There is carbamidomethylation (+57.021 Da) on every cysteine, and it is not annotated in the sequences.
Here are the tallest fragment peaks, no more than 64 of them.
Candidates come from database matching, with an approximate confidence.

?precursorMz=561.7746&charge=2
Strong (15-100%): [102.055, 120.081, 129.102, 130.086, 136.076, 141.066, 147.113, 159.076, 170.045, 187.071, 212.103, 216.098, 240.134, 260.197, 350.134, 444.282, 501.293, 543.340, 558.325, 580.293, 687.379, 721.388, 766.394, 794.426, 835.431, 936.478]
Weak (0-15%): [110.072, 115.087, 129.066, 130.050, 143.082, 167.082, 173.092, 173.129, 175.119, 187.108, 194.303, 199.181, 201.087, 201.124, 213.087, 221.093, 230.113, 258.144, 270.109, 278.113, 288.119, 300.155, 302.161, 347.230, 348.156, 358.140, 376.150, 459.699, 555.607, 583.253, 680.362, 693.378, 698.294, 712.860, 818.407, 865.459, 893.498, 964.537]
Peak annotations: 147.113 = y1+, 260.197 = y2+, 347.230 = y3+, 444.282 = y4+, 558.325 = y5+, 721.388 = y6+, 835.431 = y7+, 936.478 = y8+, 187.071 = b2+, 288.119 = b3+, 129.102 = y1-H2O+, 130.086 = y1-NH3+, 818.407 = y7-NH3+, 270.109 = b3-H2O+, 159.076 = a2+, 173.129 = SL-CO internal, 201.124 = SL internal, 212.103 = NP internal, 216.098 = TN internal, 278.113 = NY internal, 136.076 = immonium Y
Call: [Acetyl]-GSTNYNPSLK
Conf.: very strong, 99%
Alternative assignments: -
Formula: C48H75N13O18; Precursor error: -0.6 ppm; Intensity explained: 54%; Bond coverage: 8 of 9; Order not fixed by the main ion series: G1-S2

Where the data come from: Sample origin: Homo sapiens. Conditions of this sample: material: blood plasma; clinical group: obesity; extract: undepleted plasma digest. MS/MS fragmentation: HCD.